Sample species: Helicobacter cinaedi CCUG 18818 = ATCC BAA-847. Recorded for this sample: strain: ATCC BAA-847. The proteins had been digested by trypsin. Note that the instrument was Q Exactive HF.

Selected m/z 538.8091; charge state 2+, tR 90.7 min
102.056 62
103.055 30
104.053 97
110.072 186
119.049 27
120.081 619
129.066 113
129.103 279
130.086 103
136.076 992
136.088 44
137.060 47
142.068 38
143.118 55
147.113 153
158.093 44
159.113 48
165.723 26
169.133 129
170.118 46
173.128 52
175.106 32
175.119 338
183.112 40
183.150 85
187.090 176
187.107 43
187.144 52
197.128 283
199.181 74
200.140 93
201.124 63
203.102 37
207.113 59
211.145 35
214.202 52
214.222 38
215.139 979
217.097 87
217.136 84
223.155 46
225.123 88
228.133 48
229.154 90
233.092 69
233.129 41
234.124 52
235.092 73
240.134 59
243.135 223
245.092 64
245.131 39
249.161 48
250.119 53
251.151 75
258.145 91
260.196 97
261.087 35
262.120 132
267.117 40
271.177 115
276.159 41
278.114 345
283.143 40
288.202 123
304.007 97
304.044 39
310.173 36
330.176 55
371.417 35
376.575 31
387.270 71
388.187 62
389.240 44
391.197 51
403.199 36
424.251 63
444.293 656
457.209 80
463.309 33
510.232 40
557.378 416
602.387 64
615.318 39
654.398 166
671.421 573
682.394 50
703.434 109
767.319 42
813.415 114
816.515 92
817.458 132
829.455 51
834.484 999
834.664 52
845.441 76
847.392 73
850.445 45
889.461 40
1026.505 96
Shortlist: {"EIYNLGVLR": "99%"}
Elemental formula: C49H81N13O14
Precursor mass error: +1.0 ppm
Share of listed intensity explained: 53%
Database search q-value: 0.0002
Protein: MiaB-like tRNA modifying enzyme (yqeV, A0AAI8MPC3)
Residues: 209-217
Neutral mass: 1075.604 Da
What each peak is: a1 at 102.056; immonium Y at 136.076; y1-NH3 at 158.093; y1 at 175.119; internal NL-CO at 200.140; a2 at 215.139; b2-H2O at 225.123; internal NL at 228.133; b2 at 243.135; internal YN-CO at 250.119; y2-NH3 at 271.177; internal YN at 278.114; y2 at 288.202; y3 at 387.270; b3-H2O at 388.187; internal IYN at 391.197; y4 at 444.293; y5 at 557.378; b5-H2O at 615.318; y6-NH3 at 654.398; y6 at 671.421; y7-NH3 at 817.458; y7 at 834.484